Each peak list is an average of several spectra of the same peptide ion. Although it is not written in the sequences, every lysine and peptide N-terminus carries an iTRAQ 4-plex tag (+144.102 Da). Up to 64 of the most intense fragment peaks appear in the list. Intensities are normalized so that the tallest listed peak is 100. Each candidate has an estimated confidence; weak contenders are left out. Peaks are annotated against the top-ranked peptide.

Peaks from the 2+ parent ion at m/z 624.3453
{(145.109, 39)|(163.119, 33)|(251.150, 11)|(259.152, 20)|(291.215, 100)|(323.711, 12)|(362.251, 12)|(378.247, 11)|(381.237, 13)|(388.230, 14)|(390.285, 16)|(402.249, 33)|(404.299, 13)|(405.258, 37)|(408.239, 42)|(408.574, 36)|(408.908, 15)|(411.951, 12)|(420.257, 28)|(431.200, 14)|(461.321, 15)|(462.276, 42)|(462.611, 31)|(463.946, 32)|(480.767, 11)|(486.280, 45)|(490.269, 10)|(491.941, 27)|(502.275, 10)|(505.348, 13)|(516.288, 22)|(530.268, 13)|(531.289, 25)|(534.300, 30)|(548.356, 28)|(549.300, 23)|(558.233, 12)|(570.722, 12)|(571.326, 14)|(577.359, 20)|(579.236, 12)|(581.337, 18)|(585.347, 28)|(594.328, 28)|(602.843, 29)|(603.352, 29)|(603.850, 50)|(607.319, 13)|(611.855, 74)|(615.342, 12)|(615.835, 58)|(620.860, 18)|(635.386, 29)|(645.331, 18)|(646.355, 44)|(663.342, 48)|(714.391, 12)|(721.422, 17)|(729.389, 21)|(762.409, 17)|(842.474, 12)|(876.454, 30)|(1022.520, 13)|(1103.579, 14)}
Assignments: y(1) 291.215; parent-17^2+ 615.835; y(4) 663.342; b(3) 486.280; tag ion 145.109; y(2) 405.258; y(3) 534.300; y(6) 876.454; b(4) 585.347; y(3)-18 516.288; b(1) 259.152; y(4)-18 645.331; y(5) 762.409; y(2)-17 388.230; b(5) 714.391; parent-18^2+ 615.342
Candidate sequences:
* NINVEENK: 99%
Modifications: only the fixed ones
Calculated monoisotopic mass: 1246.6761 Da
Share of listed intensity explained: 33%
Backbone bonds with an ion: 7 of 7

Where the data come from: Organism(s): Plasmodium falciparum. Fragmentation technique: HCD.